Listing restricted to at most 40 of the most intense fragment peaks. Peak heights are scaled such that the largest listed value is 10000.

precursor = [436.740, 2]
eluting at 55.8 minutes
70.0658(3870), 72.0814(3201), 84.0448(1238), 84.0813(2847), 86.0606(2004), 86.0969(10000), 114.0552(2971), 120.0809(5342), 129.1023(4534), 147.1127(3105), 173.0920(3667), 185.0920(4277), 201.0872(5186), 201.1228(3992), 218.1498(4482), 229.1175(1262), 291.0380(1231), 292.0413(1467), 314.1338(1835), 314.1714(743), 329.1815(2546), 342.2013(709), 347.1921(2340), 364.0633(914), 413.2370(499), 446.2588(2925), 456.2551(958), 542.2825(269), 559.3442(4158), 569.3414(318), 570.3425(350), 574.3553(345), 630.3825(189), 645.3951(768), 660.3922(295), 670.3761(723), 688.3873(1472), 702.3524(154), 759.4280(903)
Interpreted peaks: [(147.1127, "y1 +K"), (218.1498, "y2 +A"), (347.1921, "y3 +E"), (446.2588, "y4 +V"), (559.3442, "y5 +L"), (688.3873, "y6 +E"), (759.4280, "y7 +A"), (114.0552, "b1 +(+42.01)-A"), (185.0920, "b2 +A"), (314.1338, "b3 +E"), (129.1023, "y1-H2O"), (201.1228, "y2-NH3"), (329.1815, "y3-H2O"), (670.3761, "y6-H2O"), (86.0606, "a1"), (173.0920, "internal AE-CO"), (201.0872, "internal AE"), (229.1175, "internal VE"), (314.1714, "internal AEL"), (342.2013, "internal ELV"), (413.2370, "internal AELV"), (72.0814, "Imm-V"), (84.0448, "Imm-E-H2O"), (84.0813, "Imm-K-NH3"), (86.0969, "Imm-L/I")]
Possible identities: {"(+42.01)-AAELVEAK": "very high, 99%"}
Modified residues: acetylation on the N-terminus | Formula: C38H65N9O14 | Theoretical neutral mass: 871.4651 Da | Explained intensity: 81% | From protein: E3 SUMO-protein ligase PIAS4 (Pias4, Q9JM05) | Location: 2-9 | Observed mass: 871.465 Da | Residues the ladder does not order: none

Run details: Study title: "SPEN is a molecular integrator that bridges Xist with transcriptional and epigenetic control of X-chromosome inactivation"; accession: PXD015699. Origin (species): Mus musculus. Sample details: material: nuclear extract; extract: GFP-trap immunoprecipitate. Peptides were produced with trypsin as the protease. Spectra from Q Exactive HF-X, fragmentation method HCD.